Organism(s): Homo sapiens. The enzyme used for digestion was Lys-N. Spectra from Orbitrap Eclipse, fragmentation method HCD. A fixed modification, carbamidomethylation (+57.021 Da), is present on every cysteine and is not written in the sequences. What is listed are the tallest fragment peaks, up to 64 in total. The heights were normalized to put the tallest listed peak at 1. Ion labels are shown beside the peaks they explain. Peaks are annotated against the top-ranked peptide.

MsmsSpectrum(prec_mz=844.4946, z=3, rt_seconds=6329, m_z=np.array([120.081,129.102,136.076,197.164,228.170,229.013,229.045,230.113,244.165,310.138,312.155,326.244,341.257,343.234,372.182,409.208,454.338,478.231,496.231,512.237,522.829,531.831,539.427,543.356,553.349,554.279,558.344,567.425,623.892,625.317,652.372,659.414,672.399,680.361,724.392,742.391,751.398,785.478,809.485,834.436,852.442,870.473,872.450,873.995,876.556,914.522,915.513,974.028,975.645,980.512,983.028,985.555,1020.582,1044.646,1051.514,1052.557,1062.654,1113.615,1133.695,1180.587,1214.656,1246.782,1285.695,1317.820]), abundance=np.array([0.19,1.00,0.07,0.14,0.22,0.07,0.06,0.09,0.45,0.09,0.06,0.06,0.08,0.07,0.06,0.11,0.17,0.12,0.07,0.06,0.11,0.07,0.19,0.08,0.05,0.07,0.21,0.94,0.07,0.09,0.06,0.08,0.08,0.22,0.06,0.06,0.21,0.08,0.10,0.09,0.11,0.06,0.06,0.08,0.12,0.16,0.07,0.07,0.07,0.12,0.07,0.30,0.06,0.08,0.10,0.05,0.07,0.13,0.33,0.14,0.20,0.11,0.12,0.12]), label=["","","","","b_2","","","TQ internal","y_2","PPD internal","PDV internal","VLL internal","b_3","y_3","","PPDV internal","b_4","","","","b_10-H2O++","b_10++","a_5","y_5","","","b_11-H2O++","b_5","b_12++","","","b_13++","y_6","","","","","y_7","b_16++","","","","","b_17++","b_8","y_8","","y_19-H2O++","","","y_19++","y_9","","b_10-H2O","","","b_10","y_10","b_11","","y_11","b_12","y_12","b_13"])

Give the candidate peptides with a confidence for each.
KVLLLPPDVSALATQAEIESIVKP
Estimated probability: 99%

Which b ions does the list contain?
b2, b3, b4, b5, b8, b10, b11, b12, b13, b16 and b17.

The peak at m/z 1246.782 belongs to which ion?
The annotation at m/z 1246.782 is b_12, which stands for the first 12 residues (KVLLLPPDVSAL), charge 1+.